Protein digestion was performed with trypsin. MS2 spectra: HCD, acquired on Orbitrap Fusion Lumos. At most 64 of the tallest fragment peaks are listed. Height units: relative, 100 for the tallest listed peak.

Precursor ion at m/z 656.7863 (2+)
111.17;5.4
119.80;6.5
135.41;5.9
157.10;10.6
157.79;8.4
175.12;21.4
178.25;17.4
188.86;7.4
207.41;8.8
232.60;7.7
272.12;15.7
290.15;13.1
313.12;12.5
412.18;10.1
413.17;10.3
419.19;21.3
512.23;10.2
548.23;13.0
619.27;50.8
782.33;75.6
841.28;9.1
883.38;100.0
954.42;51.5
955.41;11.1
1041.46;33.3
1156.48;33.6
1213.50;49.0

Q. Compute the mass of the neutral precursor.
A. Mass (neutral) 1311.558 Da, computed as (m/z − 1.00728) × 2.

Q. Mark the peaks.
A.
157.10 b2
175.12 y1
272.12 b3
290.15 y2
419.19 y3
512.23 y9-H2O++
548.23 y4
619.27 y5
782.33 y6
883.38 y7
954.42 y8
1041.46 y9
1156.48 y10
1213.50 y11

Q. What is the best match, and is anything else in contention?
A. VGDSATYAEEDR
P(correct): 0.99

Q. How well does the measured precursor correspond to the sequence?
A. The error is +0.1 ppm, given a calculated m/z of 656.7862.

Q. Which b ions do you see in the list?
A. b2 and b3.

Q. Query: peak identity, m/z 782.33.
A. Peak m/z 782.33 -> y6: the last 6 residues (YAEEDR), charge 1+.

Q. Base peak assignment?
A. That peak, m/z 883.38, is y7: the last 7 residues (TYAEEDR), charge 1+.